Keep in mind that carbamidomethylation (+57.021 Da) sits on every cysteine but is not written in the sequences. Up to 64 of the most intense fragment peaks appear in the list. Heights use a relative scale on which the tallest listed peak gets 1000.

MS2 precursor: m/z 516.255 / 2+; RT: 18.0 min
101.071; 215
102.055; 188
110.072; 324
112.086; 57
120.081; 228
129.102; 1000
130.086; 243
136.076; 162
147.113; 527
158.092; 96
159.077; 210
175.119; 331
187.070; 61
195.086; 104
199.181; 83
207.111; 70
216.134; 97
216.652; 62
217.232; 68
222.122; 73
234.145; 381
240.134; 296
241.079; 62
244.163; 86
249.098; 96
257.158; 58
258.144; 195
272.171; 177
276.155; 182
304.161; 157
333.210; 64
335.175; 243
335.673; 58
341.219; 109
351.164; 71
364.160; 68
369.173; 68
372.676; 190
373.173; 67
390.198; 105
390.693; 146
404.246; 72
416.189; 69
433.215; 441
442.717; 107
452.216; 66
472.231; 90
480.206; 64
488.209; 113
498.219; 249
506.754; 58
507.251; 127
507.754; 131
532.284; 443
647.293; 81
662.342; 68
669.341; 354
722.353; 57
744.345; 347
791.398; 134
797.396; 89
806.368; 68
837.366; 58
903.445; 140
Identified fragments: 175.119 is y1 +R | 433.215 is y4 +SGN | 532.284 is y5 +V | 669.341 is y6 +H | 335.175 is y6^2 | 797.396 is y7 +Q | 442.717 is y8^2 +S | 158.092 is y1-NH3 | 416.189 is y4-NH3 | 390.198 is y7-H2O^2 | 390.693 is y7-NH3^2 | 207.111 is a2 | 507.251 is parent-H2O^2 | 101.071 is imm(Q) | 110.072 is imm(H) | 112.086 is imm(R-NH3) | 120.081 is imm(F) | 507.754 is parent-H2O^2+i
Top candidate: FSQHVSGNR (prob. 99%)
Modified residues: none
Elemental formula: C43H66N16O14
Matched intensity: 34%
Backbone bonds with an ion: 6 of 8
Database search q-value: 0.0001
Species: Homo sapiens
Residues the ladder does not order: S6-N8

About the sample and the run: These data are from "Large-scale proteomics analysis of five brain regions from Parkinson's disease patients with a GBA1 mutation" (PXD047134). The sample is from Homo sapiens. Conditions of this sample: material: brain tissue; clinical group: idiopathic Parkinson's disease. The proteins underwent trypsin digestion. Instrument: Q Exactive HF, HCD.